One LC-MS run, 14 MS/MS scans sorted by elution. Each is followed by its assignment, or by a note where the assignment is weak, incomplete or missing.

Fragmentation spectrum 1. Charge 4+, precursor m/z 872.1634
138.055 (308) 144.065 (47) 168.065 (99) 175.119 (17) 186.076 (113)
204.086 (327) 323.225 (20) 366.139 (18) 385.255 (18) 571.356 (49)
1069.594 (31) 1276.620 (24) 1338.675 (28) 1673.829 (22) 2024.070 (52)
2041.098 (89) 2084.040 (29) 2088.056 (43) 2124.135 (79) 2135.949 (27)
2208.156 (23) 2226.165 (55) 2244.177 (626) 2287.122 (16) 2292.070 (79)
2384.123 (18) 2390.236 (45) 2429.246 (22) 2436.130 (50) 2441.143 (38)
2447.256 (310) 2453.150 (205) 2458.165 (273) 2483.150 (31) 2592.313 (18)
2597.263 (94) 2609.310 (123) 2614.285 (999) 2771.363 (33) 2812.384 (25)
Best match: (tmtpro)-GC(cam)K(tmtpro)DN(HexNAc4Hex3Fuc1)ATDSVPLR
Estimated confidence: high
Runners-up: none close
PTMs: a TMTpro tag on the N-terminus, carbamidomethylation on C2, a TMTpro tag on K3 and an N-glycan of composition HexNAc4Hex3Fuc1 on N5
Protein match: Prolow-density lipoprotein receptor-related protein 1 (Lrp1, G3V928)
Precursor neutral mass: 3484.624 Da
Ion assignments:
| m/z | ion |
|---|---|
| 138.055 | HexNAc fragment oxonium |
| 144.065 | HexNAc fragment oxonium |
| 168.065 | HexNAc-2H2O oxonium |
| 175.119 | y1 |
| 186.076 | HexNAc-H2O oxonium |
| 204.086 | HexNAc oxonium |
| 366.139 | HexHexNAc oxonium |
| 385.255 | y3 |
| 571.356 | y5 |
| 1069.594 | b4 |
| 1338.675 | b7-NH3 |
| 2041.098 | Y0 |
| 2244.177 | Y1 |
| 2390.236 | Y1+Fuc |
| 2447.256 | Y2 |
| 2609.310 | Y3 |
| 2771.363 | Y4 |

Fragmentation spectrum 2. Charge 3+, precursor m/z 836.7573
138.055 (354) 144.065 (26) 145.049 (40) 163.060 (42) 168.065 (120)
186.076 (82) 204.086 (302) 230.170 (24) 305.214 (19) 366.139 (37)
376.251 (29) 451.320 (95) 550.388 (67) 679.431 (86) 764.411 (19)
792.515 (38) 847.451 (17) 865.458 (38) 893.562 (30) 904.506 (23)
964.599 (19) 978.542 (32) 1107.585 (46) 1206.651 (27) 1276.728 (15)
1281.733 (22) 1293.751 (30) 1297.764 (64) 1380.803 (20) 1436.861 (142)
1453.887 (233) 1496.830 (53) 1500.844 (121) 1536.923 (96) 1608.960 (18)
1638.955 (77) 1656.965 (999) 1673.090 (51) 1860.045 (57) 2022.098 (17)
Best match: (tmtpro)-AN(HexNAc2Hex4)ATIEVK(tmtpro)
Estimated confidence: high
Runners-up: none close
PTMs: a TMTpro tag on the N-terminus, an N-glycan of composition HexNAc2Hex4 on N2 and a TMTpro tag on K8
Protein match: Neuroplastin (Nptn, P97546)
Precursor neutral mass: 2507.250 Da
Ion assignments:
| m/z | ion |
|---|---|
| 138.055 | HexNAc fragment oxonium |
| 144.065 | HexNAc fragment oxonium |
| 168.065 | HexNAc-2H2O oxonium |
| 186.076 | HexNAc-H2O oxonium |
| 204.086 | HexNAc oxonium |
| 305.214 | cleaved tag |
| 366.139 | HexHexNAc oxonium |
| 376.251 | b1 |
| 451.320 | y1 |
| 550.388 | y2 |
| 679.431 | y3 |
| 792.515 | y4 |
| 893.562 | y5 |
| 904.506 | b6 |
| 964.599 | y6 |
| 1453.887 | Y0 |
| 1656.965 | Y1 |
| 1860.045 | Y2 |
| 2022.098 | Y3 |

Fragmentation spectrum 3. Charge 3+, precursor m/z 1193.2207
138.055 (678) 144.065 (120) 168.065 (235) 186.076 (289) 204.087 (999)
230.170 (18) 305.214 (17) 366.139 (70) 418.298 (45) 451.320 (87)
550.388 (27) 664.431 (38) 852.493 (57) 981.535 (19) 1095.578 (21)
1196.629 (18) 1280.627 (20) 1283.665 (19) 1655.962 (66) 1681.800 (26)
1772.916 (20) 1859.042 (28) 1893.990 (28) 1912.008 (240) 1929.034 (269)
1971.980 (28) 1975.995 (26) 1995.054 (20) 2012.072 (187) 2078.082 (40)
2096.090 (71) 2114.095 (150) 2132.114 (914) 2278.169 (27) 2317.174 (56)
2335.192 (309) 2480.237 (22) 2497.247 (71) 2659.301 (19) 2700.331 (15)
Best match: unknown
Precursor neutral mass: 3576.640 Da

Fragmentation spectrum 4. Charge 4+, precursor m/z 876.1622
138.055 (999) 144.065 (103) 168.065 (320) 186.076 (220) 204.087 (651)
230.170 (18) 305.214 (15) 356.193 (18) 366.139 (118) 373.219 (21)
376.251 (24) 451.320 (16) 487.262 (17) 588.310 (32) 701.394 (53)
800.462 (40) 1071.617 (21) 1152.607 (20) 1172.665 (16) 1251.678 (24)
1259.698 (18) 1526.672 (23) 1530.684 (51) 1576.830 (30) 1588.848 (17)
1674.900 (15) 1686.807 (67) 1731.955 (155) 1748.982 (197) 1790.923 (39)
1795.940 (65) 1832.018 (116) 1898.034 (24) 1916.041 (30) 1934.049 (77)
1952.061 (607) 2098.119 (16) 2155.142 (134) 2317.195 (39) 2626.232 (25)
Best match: (tmtpro)-ANSTGTLVITNPTR carrying about 1753 Da of N-glycan of unsettled composition
Estimated confidence: high
Runners-up: none close
Precursor neutral mass: 3500.620 Da
Ion assignments:
| m/z | ion |
|---|---|
| 138.055 | HexNAc fragment oxonium |
| 144.065 | HexNAc fragment oxonium |
| 168.065 | HexNAc-2H2O oxonium |
| 186.076 | HexNAc-H2O oxonium |
| 204.087 | HexNAc oxonium |
| 305.214 | cleaved tag |
| 356.193 | y3-NH3 |
| 366.139 | HexHexNAc oxonium |
| 373.219 | y3 |
| 376.251 | b1 |
| 487.262 | y4 |
| 588.310 | y5 |
| 701.394 | y6 |
| 800.462 | y7 |
| 1071.617 | y10 |
| 1172.665 | y11 |
| 1259.698 | y12 |
| 1748.982 | Y0 |
| 1952.061 | Y1 |
| 2098.119 | Y1+Fuc |
| 2155.142 | Y2 |
| 2317.195 | Y3 |

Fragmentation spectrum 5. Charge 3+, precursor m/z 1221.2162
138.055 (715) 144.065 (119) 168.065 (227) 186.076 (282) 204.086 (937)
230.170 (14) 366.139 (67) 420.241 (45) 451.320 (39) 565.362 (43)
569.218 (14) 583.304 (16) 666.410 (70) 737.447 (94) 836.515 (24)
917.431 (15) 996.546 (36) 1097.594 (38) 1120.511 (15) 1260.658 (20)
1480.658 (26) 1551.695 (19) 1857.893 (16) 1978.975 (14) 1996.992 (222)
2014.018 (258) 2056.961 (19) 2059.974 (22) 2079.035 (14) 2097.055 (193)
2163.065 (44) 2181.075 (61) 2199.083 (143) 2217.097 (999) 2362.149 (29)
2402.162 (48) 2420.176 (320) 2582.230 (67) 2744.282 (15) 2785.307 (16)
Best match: (tmtpro)-DYGNYTC(cam)VATNK(tmtpro) plus an N-glycan near 1648 Da; its composition is open
Estimated confidence: high
Runners-up: none close
Precursor neutral mass: 3660.627 Da
Ion assignments:
| m/z | ion |
|---|---|
| 138.055 | HexNAc fragment oxonium |
| 144.065 | HexNAc fragment oxonium |
| 168.065 | HexNAc-2H2O oxonium |
| 186.076 | HexNAc-H2O oxonium |
| 204.086 | HexNAc oxonium |
| 366.139 | HexHexNAc oxonium |
| 420.241 | b1 |
| 451.320 | y1 |
| 565.362 | y2 |
| 583.304 | b2 |
| 666.410 | y3 |
| 737.447 | y4 |
| 836.515 | y5 |
| 917.431 | b5 |
| 996.546 | y6 |
| 1097.594 | y7 |
| 1260.658 | y8 |
| 2014.018 | Y0 |
| 2217.097 | Y1 |
| 2420.176 | Y2 |
| 2582.230 | Y3 |
| 2744.282 | Y4 |

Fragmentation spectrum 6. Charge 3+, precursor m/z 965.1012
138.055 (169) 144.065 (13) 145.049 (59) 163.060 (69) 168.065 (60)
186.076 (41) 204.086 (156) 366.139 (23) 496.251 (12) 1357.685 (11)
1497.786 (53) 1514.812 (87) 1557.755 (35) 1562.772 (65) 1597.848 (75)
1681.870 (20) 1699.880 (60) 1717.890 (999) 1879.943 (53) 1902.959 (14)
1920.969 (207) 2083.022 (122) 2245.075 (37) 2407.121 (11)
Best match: unassigned
Precursor neutral mass: 2892.282 Da

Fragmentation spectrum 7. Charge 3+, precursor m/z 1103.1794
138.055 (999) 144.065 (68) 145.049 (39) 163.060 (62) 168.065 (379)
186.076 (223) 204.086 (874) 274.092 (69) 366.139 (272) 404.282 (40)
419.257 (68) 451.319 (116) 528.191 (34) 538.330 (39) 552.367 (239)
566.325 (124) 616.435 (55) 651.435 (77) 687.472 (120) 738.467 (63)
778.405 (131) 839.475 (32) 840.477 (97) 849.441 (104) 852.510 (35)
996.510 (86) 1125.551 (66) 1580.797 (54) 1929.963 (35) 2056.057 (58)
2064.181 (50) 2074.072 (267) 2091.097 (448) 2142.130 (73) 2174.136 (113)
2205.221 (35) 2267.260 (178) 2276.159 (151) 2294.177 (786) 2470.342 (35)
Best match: (tmtpro)-NFPDAFENNSVTK(tmtpro) carrying about 1216 Da of N-glycan of unsettled composition
Estimated confidence: high
Runners-up: none close
Precursor neutral mass: 3306.516 Da
Ion assignments:
| m/z | ion |
|---|---|
| 138.055 | HexNAc fragment oxonium |
| 144.065 | HexNAc fragment oxonium |
| 168.065 | HexNAc-2H2O oxonium |
| 186.076 | HexNAc-H2O oxonium |
| 204.086 | HexNAc oxonium |
| 366.139 | HexHexNAc oxonium |
| 419.257 | b1 |
| 451.319 | y1 |
| 528.191 | Hex2HexNAc oxonium |
| 538.330 | a2 |
| 552.367 | y2 |
| 566.325 | b2 |
| 651.435 | y3 |
| 738.467 | y4 |
| 778.405 | b4 |
| 849.441 | b5 |
| 852.510 | y5 |
| 996.510 | b6 |
| 1125.551 | b7 |
| 2091.097 | Y0 |
| 2294.177 | Y1 |

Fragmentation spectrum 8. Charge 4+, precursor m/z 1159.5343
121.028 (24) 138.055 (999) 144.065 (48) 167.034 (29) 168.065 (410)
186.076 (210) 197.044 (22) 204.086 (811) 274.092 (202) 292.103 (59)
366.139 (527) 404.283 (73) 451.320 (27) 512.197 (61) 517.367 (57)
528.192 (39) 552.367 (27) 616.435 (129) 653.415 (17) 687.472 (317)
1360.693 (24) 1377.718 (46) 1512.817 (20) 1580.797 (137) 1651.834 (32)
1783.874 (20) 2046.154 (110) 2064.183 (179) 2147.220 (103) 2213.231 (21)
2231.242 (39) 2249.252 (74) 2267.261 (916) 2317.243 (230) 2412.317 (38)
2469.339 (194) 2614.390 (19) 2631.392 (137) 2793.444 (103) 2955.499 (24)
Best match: (tmtpro)-VLVAPPSEEANTTK(tmtpro), glycosylated (about 2571 Da of glycan, composition uncertain)
Estimated confidence: high
Runners-up: none close
Precursor neutral mass: 4634.108 Da
Ion assignments:
| m/z | ion |
|---|---|
| 138.055 | HexNAc fragment oxonium |
| 144.065 | HexNAc fragment oxonium |
| 168.065 | HexNAc-2H2O oxonium |
| 186.076 | HexNAc-H2O oxonium |
| 204.086 | HexNAc oxonium |
| 274.092 | NeuAc-H2O oxonium |
| 292.103 | NeuAc oxonium |
| 366.139 | HexHexNAc oxonium |
| 404.283 | b1 |
| 451.320 | y1 |
| 512.197 | HexHexNAcFuc oxonium |
| 517.367 | b2 |
| 528.192 | Hex2HexNAc oxonium |
| 552.367 | y2 |
| 616.435 | b3 |
| 653.415 | y3 |
| 687.472 | b4 |
| 1360.693 | y10-NH3 |
| 1377.718 | y10 |
| 1512.817 | b12 |
| 2064.183 | Y0 |
| 2267.261 | Y1 |

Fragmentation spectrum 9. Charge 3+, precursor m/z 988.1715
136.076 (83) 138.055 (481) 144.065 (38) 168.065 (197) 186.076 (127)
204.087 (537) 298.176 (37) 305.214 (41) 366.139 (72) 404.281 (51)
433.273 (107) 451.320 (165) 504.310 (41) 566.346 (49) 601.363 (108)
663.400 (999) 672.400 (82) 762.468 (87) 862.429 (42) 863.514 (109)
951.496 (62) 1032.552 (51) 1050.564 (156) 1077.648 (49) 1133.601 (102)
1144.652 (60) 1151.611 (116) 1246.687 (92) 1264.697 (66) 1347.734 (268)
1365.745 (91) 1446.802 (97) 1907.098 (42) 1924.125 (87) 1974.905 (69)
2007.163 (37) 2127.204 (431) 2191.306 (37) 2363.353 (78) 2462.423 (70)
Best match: (tmtpro)-VNETVTITVPDK(tmtpro) plus an N-glycan near 1038 Da; its composition is open
Estimated confidence: high
Runners-up: none close
Precursor neutral mass: 2961.493 Da
Ion assignments:
| m/z | ion |
|---|---|
| 138.055 | HexNAc fragment oxonium |
| 144.065 | HexNAc fragment oxonium |
| 168.065 | HexNAc-2H2O oxonium |
| 186.076 | HexNAc-H2O oxonium |
| 204.087 | HexNAc oxonium |
| 298.176 | TVP internal |
| 305.214 | cleaved tag |
| 366.139 | HexHexNAc oxonium |
| 404.281 | b1 |
| 451.320 | y1 |
| 566.346 | y2 |
| 663.400 | y3 |
| 762.468 | y4 |
| 863.514 | y5 |
| 1077.648 | y7 |
| 1144.652 | b8-H2O |
| 1924.125 | Y0 |
| 2127.204 | Y1 |

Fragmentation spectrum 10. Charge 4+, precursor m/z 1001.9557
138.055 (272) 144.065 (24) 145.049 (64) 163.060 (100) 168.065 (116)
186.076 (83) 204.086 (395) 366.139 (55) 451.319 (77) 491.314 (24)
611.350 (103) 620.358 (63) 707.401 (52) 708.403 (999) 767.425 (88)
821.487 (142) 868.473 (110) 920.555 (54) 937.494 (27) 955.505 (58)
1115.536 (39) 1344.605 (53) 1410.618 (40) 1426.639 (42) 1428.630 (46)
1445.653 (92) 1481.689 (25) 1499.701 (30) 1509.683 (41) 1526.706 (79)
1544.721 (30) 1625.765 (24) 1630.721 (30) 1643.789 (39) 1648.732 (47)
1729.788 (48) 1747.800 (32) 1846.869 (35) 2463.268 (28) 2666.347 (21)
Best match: unidentified
Precursor neutral mass: 4003.794 Da

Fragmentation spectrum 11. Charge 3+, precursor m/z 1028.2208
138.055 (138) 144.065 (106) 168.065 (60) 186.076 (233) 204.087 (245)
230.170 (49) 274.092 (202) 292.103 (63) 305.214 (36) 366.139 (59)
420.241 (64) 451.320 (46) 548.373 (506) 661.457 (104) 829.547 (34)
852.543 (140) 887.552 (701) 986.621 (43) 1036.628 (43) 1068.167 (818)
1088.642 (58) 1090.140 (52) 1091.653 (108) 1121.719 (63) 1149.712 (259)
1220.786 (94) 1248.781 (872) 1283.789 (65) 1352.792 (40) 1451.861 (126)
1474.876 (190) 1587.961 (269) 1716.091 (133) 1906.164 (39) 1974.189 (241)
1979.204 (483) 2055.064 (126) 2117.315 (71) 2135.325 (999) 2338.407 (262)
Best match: (tmtpro)-DK(tmtpro)PS(O-HexNAc1Hex1NeuAc2)LVPELPK(tmtpro)
Estimated confidence: high
Runners-up: none close
PTMs: a TMTpro tag on the N-terminus, a TMTpro tag on K2, O-linked sugar of composition HexNAc1Hex1NeuAc2 on S4 and a TMTpro tag on K11
Protein match: Chondroitin sulfate proteoglycan 5 (Cspg5, Q9ERQ6)
Precursor neutral mass: 3081.641 Da
Ion assignments:
| m/z | ion |
|---|---|
| 138.055 | HexNAc fragment oxonium |
| 144.065 | HexNAc fragment oxonium |
| 168.065 | HexNAc-2H2O oxonium |
| 186.076 | HexNAc-H2O oxonium |
| 204.087 | HexNAc oxonium |
| 274.092 | NeuAc-H2O oxonium |
| 292.103 | NeuAc oxonium |
| 305.214 | cleaved tag |
| 366.139 | HexHexNAc oxonium |
| 420.241 | b1 |
| 451.320 | y1 |
| 548.373 | y2 |
| 661.457 | y3 |
| 852.543 | b2 |
| 887.552 | y5 |
| 986.621 | y6 |
| 1036.628 | b4 |
| 1068.167 | Y0 2+ |
| 1121.719 | a5 |
| 1149.712 | b5 |
| 1220.786 | a6 |
| 1248.781 | b6 |
| 1283.789 | y9 |
| 1474.876 | b8 |
| 1587.961 | b9 |
| 1716.091 | y10 |
| 2135.325 | Y0 |
| 2338.407 | Y1 |

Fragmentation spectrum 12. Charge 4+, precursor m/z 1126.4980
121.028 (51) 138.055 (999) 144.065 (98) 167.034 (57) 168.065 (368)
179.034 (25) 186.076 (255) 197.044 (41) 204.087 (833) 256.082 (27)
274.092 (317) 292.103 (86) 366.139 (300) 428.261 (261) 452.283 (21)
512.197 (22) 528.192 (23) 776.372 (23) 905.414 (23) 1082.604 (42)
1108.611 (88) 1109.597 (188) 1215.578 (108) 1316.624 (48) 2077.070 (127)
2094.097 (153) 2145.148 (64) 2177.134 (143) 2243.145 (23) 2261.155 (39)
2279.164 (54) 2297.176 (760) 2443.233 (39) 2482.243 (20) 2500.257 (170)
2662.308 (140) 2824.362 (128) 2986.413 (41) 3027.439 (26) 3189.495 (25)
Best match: (tmtpro)-FLNVTPNVEVNVEC(cam)R, glycosylated (about 2409 Da of glycan, composition uncertain)
Estimated confidence: high
Runners-up: none close
Precursor neutral mass: 4501.963 Da
Ion assignments:
| m/z | ion |
|---|---|
| 138.055 | HexNAc fragment oxonium |
| 144.065 | HexNAc fragment oxonium |
| 168.065 | HexNAc-2H2O oxonium |
| 186.076 | HexNAc-H2O oxonium |
| 204.087 | HexNAc oxonium |
| 274.092 | NeuAc-H2O oxonium |
| 292.103 | NeuAc oxonium |
| 366.139 | HexHexNAc oxonium |
| 452.283 | b1 |
| 512.197 | HexHexNAcFuc oxonium |
| 528.192 | Hex2HexNAc oxonium |
| 776.372 | y6 |
| 905.414 | y7 |
| 1215.578 | y10 |
| 1316.624 | y11 |
| 2094.097 | Y0 |
| 2297.176 | Y1 |
| 2443.233 | Y1+Fuc |
| 2500.257 | Y2 |
| 2662.308 | Y3 |
| 2824.362 | Y4 |
| 2986.413 | Y5 |

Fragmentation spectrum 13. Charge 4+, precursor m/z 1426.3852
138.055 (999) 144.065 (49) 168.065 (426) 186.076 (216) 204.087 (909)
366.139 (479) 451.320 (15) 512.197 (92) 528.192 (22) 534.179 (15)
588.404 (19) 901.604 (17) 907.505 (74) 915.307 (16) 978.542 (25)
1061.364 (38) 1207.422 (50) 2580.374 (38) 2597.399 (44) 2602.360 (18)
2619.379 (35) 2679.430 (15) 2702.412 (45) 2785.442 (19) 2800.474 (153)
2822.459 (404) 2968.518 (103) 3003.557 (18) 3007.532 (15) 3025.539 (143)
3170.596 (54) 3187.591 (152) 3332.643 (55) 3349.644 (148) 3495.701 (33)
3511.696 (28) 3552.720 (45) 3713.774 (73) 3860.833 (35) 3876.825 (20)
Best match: (tmtpro)-AVISLLNETMNEAPEETK(tmtpro) plus an N-glycan near 3105 Da; its composition is open
Estimated confidence: high
Runners-up: none close
Precursor neutral mass: 5701.512 Da
Ion assignments:
| m/z | ion |
|---|---|
| 138.055 | HexNAc fragment oxonium |
| 144.065 | HexNAc fragment oxonium |
| 168.065 | HexNAc-2H2O oxonium |
| 186.076 | HexNAc-H2O oxonium |
| 204.087 | HexNAc oxonium |
| 366.139 | HexHexNAc oxonium |
| 451.320 | y1 |
| 528.192 | Hex2HexNAc oxonium |
| 588.404 | b3 |
| 901.604 | b6 |
| 907.505 | y5 |
| 978.542 | y6 |
| 2597.399 | Y0 |
| 2800.474 | Y1 |
| 3003.557 | Y2 |

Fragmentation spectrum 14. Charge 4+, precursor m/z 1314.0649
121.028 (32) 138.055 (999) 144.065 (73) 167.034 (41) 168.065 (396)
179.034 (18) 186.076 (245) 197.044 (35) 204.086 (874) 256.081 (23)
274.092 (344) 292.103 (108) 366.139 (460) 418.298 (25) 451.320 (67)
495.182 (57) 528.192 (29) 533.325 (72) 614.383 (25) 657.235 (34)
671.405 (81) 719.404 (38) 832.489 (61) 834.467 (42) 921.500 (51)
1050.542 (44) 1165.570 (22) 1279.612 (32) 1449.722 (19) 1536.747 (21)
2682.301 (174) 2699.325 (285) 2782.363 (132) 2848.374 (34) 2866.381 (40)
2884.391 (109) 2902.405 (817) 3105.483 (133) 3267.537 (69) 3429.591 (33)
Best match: (tmtpro)-LDWLGN(HexNAc5Hex5Fuc1NeuAc2)C(cam)SGLNDESYGYK(tmtpro)
Estimated confidence: high
Runners-up: none close
PTMs: a TMTpro tag on the N-terminus, an N-glycan of composition HexNAc5Hex5Fuc1NeuAc2 on N6, carbamidomethylation on C7 and a TMTpro tag on K18
Protein match: Sodium/potassium-transporting ATPase subunit beta-1 (Atp1b1, P07340)
Precursor neutral mass: 5252.230 Da
Ion assignments:
| m/z | ion |
|---|---|
| 138.055 | HexNAc fragment oxonium |
| 144.065 | HexNAc fragment oxonium |
| 168.065 | HexNAc-2H2O oxonium |
| 186.076 | HexNAc-H2O oxonium |
| 204.086 | HexNAc oxonium |
| 274.092 | NeuAc-H2O oxonium |
| 292.103 | NeuAc oxonium |
| 366.139 | HexHexNAc oxonium |
| 418.298 | b1 |
| 451.320 | y1 |
| 528.192 | Hex2HexNAc oxonium |
| 533.325 | b2 |
| 614.383 | y2 |
| 657.235 | HexHexNAcNeuAc oxonium |
| 671.405 | y3 |
| 719.404 | b3 |
| 832.489 | b4 |
| 834.467 | y4 |
| 921.500 | y5 |
| 1050.542 | y6 |
| 1165.570 | y7 |
| 1279.612 | y8 |
| 1449.722 | y10 |
| 1536.747 | y11 |
| 2699.325 | Y0 |
| 2902.405 | Y1 |
| 3105.483 | Y2 |
| 3267.537 | Y3 |
| 3429.591 | Y4 |

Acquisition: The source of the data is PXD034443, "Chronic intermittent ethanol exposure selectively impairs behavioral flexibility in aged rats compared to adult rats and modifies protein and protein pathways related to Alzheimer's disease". Sampled organism(s): Rattus norvegicus. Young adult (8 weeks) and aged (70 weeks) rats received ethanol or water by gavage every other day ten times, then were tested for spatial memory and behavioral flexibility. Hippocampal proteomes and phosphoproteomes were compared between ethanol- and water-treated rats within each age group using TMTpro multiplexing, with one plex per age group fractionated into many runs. Sample details: material: hippocampus; time: young adult (8 weeks old at start); tmt mix: ethanol gavage and water gavage rats; fraction: 23. The protease here was trypsin. Source instrument: Q Exactive HF.